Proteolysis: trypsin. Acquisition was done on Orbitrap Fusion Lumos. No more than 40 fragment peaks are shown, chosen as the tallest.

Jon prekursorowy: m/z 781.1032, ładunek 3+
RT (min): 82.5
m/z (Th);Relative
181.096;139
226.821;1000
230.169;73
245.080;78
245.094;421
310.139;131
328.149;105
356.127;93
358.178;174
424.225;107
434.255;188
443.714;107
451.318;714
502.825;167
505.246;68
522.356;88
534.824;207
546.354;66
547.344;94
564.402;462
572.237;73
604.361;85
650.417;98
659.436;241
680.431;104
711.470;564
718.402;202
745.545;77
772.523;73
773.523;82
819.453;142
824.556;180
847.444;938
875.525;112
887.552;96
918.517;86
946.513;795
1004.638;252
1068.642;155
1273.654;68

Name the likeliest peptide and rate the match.
1) [TMTpro]-ELGNEVPTEPM[Oxidation]IFLK[TMTpro]: 0.99

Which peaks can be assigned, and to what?
int(PM[Oxidation]) (245.094), int(PTE-H2O) (310.139), int(PTE) (328.149), int(PM[Oxidation]I) (358.178), b1 (434.255), y1 (451.318), y6-CH4SO^2 (502.825), int(PM[Oxidation]IF) (505.246), y6^2 (534.824), b2 (547.344), y2 (564.402), int(PTEPM[Oxidation]) (572.237), b3 (604.361), y3 (711.470), b4 (718.402), a5 (819.453), y4 (824.556), b5 (847.444), a6 (918.517), b6 (946.513), y6-CH4SO (1004.638), y6 (1068.642), b9 (1273.654)
Likely interfering peptide: [TMTpro]-QLLLDQEQINADEVIMSPQQAK[TMTpro], 4+, precursor 780.68. Ions: y2 (522.356), b2 (546.354), y3 (650.417), b3 (659.436), b4 (772.523), y5 (875.525), b5 (887.552)